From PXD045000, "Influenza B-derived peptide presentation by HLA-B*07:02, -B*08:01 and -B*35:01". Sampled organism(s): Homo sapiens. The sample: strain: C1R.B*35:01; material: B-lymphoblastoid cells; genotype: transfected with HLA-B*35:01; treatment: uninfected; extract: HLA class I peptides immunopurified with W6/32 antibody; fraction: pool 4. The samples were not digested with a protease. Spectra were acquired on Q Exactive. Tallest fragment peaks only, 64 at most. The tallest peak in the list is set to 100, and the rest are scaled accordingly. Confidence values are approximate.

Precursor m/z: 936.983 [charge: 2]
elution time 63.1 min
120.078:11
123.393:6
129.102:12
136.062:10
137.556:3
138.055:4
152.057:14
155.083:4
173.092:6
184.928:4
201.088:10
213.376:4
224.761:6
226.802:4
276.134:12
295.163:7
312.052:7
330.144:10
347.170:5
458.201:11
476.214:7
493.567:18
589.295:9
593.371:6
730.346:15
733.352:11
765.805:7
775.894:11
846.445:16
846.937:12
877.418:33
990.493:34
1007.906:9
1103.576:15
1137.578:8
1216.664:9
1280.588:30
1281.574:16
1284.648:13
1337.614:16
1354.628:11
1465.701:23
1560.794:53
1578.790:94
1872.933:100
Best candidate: EAFQLFDRTGDGKILY [almost certain]
Modifications: none; Chemical formula: C86H129N21O26; Matched intensity: 49%; Backbone bonds with an ion: 9 of 15; Taxon: Homo sapiens
Fragment ions:
120.078,immonium F
173.092,a2
201.088,b2
276.134,internal-FQ
295.163,y2
330.144,b3-H2O
347.170,internal-AFQ
458.201,b4-H2O
476.214,b4
589.295,b5
593.371,y5
733.352,b13²⁺
846.445,b15²⁺
1137.578,y10
1280.588,b11
1284.648,y11
1337.614,b12
1465.701,b13
1560.794,b14-H2O
1578.790,b14